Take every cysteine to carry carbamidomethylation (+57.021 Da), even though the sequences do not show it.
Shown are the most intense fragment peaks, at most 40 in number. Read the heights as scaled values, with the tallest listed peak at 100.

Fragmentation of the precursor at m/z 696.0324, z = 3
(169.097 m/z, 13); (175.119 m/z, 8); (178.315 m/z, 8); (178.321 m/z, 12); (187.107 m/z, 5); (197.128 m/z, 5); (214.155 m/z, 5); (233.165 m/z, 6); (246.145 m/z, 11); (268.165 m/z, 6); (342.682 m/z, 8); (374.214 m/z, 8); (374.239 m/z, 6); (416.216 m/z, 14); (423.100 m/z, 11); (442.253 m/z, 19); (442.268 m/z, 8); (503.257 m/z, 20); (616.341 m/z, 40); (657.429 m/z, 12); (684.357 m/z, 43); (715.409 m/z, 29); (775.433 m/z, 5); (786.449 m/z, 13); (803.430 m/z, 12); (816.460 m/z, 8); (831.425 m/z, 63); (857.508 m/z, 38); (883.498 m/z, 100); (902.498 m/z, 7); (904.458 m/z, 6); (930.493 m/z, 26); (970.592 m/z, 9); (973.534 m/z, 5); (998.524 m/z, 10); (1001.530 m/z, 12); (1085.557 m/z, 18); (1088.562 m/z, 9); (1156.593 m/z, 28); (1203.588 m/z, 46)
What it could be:
* RINWNFVASDPAVIEQAR [99%]
Monoisotopic mass: 2085.0756 Da
Backbone bonds with an ion: 12 of 17
Order not shown by the fragments: R1-N5, Q16-A17
Annotation: PA internal = 169.097, y1+ = 175.119, PAV internal = 268.165, b5++ = 342.682, y3+ = 374.214, b6++ = 416.216, y8++ = 442.253, y4+ = 503.257, y5+ = 616.341, b5+ = 684.357, y6+ = 715.409, y7+ = 786.449, a6+ = 803.430, b6+ = 831.425, y8+ = 883.498, a7+ = 902.498, b7+ = 930.493, a8+ = 973.534, y9+ = 998.524, b8+ = 1001.530, y10+ = 1085.557, b9+ = 1088.562, y11+ = 1156.593, b10+ = 1203.588

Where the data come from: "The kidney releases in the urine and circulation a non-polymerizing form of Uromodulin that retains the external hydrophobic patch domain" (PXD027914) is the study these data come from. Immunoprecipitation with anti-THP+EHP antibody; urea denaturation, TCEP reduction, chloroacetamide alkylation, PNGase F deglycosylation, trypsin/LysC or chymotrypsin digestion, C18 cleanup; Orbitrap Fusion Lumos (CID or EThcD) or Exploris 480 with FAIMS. The sample: organism: Homo sapiens; method: Orbitrap Fusion Lumos, trypsin digest, EThcD. Proteins were subjected to digestion with trypsin. Fragmentation used: HCD.